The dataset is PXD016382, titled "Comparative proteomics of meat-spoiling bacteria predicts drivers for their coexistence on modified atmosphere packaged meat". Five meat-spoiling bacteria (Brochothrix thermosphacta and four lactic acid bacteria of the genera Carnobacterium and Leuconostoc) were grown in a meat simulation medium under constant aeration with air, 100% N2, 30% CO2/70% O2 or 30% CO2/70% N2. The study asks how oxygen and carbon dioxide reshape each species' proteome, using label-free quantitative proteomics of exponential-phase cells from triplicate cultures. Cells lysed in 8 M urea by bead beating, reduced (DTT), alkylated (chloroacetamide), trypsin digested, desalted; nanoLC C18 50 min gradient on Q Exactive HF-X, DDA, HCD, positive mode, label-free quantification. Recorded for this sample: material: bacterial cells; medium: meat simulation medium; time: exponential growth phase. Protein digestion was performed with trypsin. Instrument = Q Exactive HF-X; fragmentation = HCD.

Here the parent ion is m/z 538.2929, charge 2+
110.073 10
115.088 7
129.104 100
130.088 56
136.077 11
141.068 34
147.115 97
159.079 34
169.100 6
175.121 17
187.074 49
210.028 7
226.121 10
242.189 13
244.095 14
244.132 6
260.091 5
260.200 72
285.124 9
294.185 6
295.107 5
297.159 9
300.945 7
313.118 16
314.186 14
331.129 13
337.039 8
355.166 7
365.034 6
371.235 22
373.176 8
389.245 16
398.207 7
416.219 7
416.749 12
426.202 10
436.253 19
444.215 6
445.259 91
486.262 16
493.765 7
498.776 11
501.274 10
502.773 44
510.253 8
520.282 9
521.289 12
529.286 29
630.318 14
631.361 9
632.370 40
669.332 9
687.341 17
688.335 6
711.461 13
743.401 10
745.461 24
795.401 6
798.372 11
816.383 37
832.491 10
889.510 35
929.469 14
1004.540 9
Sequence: ADGSLKDELK
Certainty: confident
Modified residues: none | Monoisotopic mass: 1074.5557 Da | Share of listed intensity explained: 78% | Cleavages seen: 8 of 9 | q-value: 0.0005 | Termini: one end was not made by the enzyme | Order not fixed by the main ion series: K6-D7
Fragment assignments: y1-18 = 129.104, y1-17 = 130.088, y1 = 147.115, a2 = 159.079, b2 = 187.074, y2-18 = 242.189, b3 = 244.095, int(KD) = 244.132, int(DGS) = 260.091, y2 = 260.200, b4-18 = 313.118, b4 = 331.129, int(KDE-18) = 355.166, y3-18 = 371.235, int(KDE) = 373.176, y3 = 389.245, a5 = 416.219, y7^2 = 416.749, b5-18 = 426.202, y8-18^2 = 436.253, b5 = 444.215, y8^2 = 445.259, y4-18 = 486.262, y9-18^2 = 493.765, y9^2 = 502.773, p-18^2 = 529.286, y5 = 632.370, b7-18 = 669.332, b7 = 687.341, y6 = 745.461, b8-18 = 798.372, b8 = 816.383, y7 = 832.491, y8 = 889.510, b9 = 929.469, y9 = 1004.540